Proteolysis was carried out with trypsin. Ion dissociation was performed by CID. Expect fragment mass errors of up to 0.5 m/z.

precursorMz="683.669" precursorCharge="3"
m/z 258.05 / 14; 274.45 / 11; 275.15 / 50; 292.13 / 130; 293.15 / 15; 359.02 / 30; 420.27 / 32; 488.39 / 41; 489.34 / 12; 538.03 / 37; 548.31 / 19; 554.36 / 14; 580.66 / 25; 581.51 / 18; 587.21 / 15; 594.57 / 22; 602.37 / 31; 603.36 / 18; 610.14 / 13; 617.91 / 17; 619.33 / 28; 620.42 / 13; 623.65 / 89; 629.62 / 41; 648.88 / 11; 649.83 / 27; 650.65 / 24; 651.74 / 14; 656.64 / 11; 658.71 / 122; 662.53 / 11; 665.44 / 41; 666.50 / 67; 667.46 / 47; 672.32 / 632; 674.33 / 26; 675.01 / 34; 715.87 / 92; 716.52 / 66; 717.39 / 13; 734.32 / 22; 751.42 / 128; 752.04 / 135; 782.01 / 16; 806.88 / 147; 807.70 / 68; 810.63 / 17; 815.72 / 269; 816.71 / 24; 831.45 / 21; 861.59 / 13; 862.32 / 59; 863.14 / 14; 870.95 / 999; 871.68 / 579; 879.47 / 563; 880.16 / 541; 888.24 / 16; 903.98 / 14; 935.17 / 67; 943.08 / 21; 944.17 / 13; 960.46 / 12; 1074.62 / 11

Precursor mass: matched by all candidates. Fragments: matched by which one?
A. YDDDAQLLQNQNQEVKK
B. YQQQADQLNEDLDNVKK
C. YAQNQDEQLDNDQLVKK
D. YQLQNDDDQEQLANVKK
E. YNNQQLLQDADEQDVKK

It is B, YQQQADQLNEDLDNVKK. Matched fragment ions of the b and y series: 3 for A, 22 for B, 3 for C, 7 for D and 4 for E.

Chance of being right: 99%
Peaks accounted for: 292.13 b2; 420.27 b3; 594.57 y10^2+; 602.37 b5-NH3; 619.33 b5; 620.42 b5 iso1; 623.65 y16-H2O^3+ or y16-NH3^3+; 658.71 y11^2+ or b11-H2O^2+; 715.87 y12^2+; 716.52 y6; 717.39 y6 iso1; 734.32 b6; 751.42 y13^2+; 806.88 y14-NH3^2+ or y14-H2O^2+; 815.72 y14^2+; 831.45 y7; 862.32 b7; 863.14 b7 iso1; 879.47 y15^2+